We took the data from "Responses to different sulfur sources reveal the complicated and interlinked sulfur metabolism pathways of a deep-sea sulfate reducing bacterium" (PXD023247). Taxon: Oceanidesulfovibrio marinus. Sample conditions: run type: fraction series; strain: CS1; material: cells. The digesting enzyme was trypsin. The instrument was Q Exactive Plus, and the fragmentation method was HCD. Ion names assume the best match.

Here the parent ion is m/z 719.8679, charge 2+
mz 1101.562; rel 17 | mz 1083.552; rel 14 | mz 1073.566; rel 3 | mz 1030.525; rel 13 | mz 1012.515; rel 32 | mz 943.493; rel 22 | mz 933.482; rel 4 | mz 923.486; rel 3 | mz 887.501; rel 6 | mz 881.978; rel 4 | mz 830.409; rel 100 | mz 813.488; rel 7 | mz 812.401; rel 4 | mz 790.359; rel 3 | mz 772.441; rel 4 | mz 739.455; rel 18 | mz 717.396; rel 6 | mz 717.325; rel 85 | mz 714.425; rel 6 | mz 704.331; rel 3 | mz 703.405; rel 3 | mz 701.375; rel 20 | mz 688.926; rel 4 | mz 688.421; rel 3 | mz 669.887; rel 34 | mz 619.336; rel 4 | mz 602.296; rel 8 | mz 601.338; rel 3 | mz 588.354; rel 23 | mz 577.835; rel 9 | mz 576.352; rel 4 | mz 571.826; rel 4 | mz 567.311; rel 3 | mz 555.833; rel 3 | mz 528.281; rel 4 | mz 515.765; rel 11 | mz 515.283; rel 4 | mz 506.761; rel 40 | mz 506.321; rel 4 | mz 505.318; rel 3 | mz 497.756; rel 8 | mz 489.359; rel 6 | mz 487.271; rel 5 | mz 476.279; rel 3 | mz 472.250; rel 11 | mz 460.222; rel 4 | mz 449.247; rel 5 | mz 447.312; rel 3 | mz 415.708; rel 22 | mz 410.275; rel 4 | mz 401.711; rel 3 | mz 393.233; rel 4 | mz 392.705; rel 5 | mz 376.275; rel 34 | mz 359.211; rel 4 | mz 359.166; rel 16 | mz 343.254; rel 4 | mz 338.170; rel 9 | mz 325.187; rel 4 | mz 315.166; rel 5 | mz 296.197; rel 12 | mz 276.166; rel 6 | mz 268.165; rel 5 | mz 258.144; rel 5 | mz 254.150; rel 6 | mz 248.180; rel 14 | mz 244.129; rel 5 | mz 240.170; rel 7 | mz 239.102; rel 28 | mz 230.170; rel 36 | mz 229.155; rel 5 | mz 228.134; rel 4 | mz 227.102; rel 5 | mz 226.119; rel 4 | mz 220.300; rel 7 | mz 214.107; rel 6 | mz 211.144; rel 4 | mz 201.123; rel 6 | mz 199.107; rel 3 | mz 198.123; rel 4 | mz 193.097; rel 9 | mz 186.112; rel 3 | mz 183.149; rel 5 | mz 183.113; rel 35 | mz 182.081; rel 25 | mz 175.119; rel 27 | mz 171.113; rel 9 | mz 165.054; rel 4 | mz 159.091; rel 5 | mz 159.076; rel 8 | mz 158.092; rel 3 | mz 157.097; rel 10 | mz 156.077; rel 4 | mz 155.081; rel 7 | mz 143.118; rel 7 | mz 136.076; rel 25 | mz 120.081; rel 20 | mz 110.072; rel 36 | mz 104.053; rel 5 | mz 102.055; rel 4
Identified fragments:
b5	830.409
b4	717.325
cleaved tag	230.170
b7-H2O	1012.515
y2	239.102
imm. Y	136.076
y1	182.081
b6	943.493
b8	1101.562
b8-H2O	1083.552
b7	1030.525
y3	338.170
b3	602.296
internal SAV	258.144
internal SAVG	315.166
b2	487.271
b1	359.211
imm. E	102.055
internal AVG	228.134
b5-H2O	812.401
a8	1073.566
Match: (+229.16)-EQDDLLSAVGY (0.99)
Theoretical neutral mass: 1437.7190 Da; Precursor error: +1.5 ppm; Bond coverage: 10 of 10; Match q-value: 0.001; Peptide ends: one end was not made by the enzyme; Order not shown by the fragments: none